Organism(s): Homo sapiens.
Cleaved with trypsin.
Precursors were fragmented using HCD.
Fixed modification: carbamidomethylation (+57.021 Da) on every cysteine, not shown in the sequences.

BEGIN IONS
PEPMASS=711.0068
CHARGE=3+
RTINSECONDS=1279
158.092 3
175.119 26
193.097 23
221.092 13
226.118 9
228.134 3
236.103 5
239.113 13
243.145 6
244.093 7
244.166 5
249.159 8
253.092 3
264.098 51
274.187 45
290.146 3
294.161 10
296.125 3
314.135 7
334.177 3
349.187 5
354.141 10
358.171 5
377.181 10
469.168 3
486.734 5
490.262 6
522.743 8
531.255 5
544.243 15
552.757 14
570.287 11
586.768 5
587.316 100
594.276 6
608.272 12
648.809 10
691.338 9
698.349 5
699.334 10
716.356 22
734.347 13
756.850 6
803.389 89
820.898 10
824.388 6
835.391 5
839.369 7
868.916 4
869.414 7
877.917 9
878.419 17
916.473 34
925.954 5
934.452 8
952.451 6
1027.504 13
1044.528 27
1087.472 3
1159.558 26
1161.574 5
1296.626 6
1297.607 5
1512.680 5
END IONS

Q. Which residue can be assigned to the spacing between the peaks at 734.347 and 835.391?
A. The residue matching the gap of 101.044 is threonine (T), residue mass 101.048.

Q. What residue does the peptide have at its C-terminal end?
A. R = arginine.

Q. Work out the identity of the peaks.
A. {"175.119": "y1 +R", "274.187": "y2 +V", "490.262": "y4 +SE", "587.316": "y5 +P", "294.161": "y5++", "716.356": "y6 +E", "803.389": "y7 +S", "916.473": "y8 +L", "1044.528": "y9 +Q", "1159.558": "y10 +D", "1296.626": "y11 +H", "648.809": "y11++", "699.334": "y12++ +T", "1512.680": "y13 +D", "756.850": "y13++", "820.898": "y14++ +K", "877.917": "y15++ +N", "934.452": "y16++ +L", "264.098": "b2 +[Carbamyl]-GY", "377.181": "b3 +L", "734.347": "b6 +NKD", "835.391": "b7 +T", "486.734": "b8++ +H", "1087.472": "b9 +D", "544.243": "b9++", "608.272": "b10++ +Q", "158.092": "y1-NH3", "570.287": "y5-NH3", "698.349": "y6-H2O", "1027.504": "y9-NH3", "868.916": "y15-H2O++", "869.414": "y15-NH3++", "925.954": "y16-NH3++", "236.103": "a2", "349.187": "a3", "228.134": "internal LN", "239.113": "internal TH", "243.145": "internal NK", "244.093": "internal DQ", "253.092": "internal HD", "296.125": "internal SEP-H2O", "314.135": "internal SEP", "354.141": "internal DTH", "358.171": "internal NKD", "469.168": "internal DTHD", "878.419": "y15++ isotope"}

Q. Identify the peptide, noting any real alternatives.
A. [Carbamyl]-GYLNKDTHDQLSEPSEVR - 99%

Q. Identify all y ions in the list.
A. y1, y2, y4, y5, y6, y7, y8, y9, y10, y11, y12, y13, y14, y15 and y16.

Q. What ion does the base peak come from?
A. You are looking at y5 at m/z 587.316, which corresponds to the last 5 residues (PSEVR), charge 1+.